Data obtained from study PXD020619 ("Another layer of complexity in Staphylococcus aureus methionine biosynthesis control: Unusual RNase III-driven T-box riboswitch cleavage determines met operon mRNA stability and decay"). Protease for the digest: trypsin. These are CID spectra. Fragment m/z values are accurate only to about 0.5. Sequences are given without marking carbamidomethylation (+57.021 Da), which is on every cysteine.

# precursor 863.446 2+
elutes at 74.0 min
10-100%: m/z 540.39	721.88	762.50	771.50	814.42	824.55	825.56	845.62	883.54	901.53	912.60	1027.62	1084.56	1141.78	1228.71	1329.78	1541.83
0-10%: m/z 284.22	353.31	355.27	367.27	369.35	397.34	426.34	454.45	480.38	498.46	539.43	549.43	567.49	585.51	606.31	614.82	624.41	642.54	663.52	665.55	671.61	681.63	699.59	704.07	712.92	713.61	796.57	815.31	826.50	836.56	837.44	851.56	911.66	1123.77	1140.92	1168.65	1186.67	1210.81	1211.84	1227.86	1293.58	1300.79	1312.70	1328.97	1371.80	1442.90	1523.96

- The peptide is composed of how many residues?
  18 residues in total.

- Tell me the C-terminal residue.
  Arginine, symbol R.

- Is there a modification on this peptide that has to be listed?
  Yes, a heavy SILAC label on R18.

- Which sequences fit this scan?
  IAVLTSGGDSPGMNAAVR[Label:13C(6)15N(4)], probability 0.99

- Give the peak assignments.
  355.27,y3
369.35,a4
397.34,b4
426.34,y4
480.38,b5-H2O
498.46,b5
540.39,y5
567.49,b6-H2O
585.51,b6
624.41,b7-H2O
642.54,b7
665.55,y14^2
681.63,b8-H2O
699.59,b8
721.88,y15^2
762.50,y16-H2O^2
771.50,y16^2
796.57,b9-H2O
814.42,b9
815.31,b9 isotope
825.56,y8
826.50,y8 isotope
883.54,b10-H2O
901.53,b10
912.60,y9
1027.62,y10
1084.56,y11
1141.78,y12
1168.65,b13-H2O
1186.67,b13
1228.71,y13
1300.79,b14
1312.70,y14-NH3
1329.78,y14
1371.80,b15
1442.90,y15 or b16
1541.83,y16 or b17

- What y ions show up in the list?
  y3, y4, y5, y8, y9, y10, y11, y12, y13, y14, y15 and y16.